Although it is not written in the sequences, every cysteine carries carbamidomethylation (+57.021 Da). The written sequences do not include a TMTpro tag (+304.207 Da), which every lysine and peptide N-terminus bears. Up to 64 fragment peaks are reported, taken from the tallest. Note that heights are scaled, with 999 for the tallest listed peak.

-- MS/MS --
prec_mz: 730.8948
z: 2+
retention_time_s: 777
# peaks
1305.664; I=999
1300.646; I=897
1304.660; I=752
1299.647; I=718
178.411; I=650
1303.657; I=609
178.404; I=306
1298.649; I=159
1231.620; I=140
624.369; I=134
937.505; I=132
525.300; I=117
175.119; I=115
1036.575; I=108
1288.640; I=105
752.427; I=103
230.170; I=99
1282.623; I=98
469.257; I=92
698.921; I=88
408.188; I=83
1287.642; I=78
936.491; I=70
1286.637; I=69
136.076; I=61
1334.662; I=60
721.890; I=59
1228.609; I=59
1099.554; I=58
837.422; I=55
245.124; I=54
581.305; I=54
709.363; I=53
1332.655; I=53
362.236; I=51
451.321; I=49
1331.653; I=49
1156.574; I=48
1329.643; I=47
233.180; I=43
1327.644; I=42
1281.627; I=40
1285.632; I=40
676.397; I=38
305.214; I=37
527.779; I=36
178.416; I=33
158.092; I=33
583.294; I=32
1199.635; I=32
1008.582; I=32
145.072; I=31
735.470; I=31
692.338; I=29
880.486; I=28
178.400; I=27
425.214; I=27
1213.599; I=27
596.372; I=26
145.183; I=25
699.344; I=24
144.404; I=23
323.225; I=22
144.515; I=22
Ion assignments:
y(1)+ +R 175.119
y(3)+ +YS 425.214
y(5)+ +GV 581.305
y(6)+ +Q 709.363
y(7)+ +Q 837.422
y(8)+ +V 936.491
y(9)+ +Y 1099.554
b(1)+ +G 362.236
b(2)+ +Y 525.300
b(3)+ +V 624.369
b(4)+ +Q 752.427
b(5)+ +Q 880.486
b(6)+ +G 937.505
b(7)+ +V 1036.575
b(8)+ +Y 1199.635
y(1)-NH3+ 158.092
y(2)-NH3+ 245.124
y(3)-NH3+ 408.188
y(6)-NH3+ 692.338
a(3)+ 596.372
a(7)+ 1008.582
precursor-H2O++ 721.890
imm Y 136.076
tag ion 305.214
Top candidate: GYVQQGVYSR - 0.99
Monoisotopic mass: 1459.7744 Da
Precursor mass error: +0.4 ppm
Bond coverage: 9 of 9
From protein: Zinc finger MIZ domain-containing protein 2 (ZMIZ2, Q8NF64)
Protein's organism: Homo sapiens
Residues the ladder does not order: none

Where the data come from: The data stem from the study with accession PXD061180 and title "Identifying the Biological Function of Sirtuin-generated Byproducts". Material from Homo sapiens was analysed. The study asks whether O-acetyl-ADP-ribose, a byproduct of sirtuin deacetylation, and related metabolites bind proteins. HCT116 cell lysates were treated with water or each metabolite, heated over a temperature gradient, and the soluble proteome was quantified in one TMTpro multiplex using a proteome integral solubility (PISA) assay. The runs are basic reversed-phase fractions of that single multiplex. The sample: strain: HCT116; material: cell lysate; extract: soluble fraction after 48-58 °C heat gradient; multiplexed treatments: water control, O-acetyl-ADP-ribose, ADP-ribose, nicotinamide, NAD, AMP (1 mM each). Protease for the digest: trypsin. The measurements used Orbitrap Fusion Lumos as the mass spectrometer and HCD for fragmentation.